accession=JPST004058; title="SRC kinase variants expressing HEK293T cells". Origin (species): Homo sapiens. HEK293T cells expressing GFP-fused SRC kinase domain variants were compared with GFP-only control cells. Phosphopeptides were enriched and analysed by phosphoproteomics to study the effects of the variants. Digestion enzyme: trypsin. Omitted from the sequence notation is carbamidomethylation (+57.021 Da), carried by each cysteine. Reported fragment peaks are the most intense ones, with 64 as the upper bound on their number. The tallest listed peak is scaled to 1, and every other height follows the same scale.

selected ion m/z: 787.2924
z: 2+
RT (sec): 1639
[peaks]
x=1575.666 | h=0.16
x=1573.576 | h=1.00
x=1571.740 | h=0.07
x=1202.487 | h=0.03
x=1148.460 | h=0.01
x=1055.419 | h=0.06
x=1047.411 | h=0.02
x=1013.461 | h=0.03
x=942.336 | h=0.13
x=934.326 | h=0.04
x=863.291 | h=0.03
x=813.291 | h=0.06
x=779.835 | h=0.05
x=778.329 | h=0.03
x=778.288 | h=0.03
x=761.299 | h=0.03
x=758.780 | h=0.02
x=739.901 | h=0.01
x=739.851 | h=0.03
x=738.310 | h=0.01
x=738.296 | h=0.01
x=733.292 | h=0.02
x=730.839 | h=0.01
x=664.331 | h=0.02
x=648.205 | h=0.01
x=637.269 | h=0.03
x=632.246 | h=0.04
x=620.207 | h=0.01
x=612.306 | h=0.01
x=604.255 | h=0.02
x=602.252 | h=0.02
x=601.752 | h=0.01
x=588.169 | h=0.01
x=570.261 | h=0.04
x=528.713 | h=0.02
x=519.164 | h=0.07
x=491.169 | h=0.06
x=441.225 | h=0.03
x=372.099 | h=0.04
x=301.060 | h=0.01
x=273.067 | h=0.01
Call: GY(+79.97)AFIEY(+79.97)EHER, 0.99
Modified residues: phosphorylation on Y2 and phosphorylation on Y7
Error: +1.0 ppm
Share of listed intensity explained: 74%
Cleavages seen: 8 of 10
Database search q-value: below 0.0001
Protein: U1 small nuclear ribonucleoprotein 70 kDa (SNRNP70, P08621)
Location: 145-155
Order not fixed by the main ion series: H9-R11
Fragment matches:
y3: 441.225
y4: 570.261
y5: 813.291
y6: 942.336
y7: 1055.419
y8: 1202.487
y8++: 601.752
y9++: 637.269
y10++: 758.780
b2: 301.060
b3: 372.099
b4: 519.164
b5: 632.246
b6: 761.299
a2: 273.067
a4: 491.169
a5: 604.255
a6: 733.292
precursor-H3PO4++: 738.310
precursor-H2O++: 778.288
precursor: 1573.576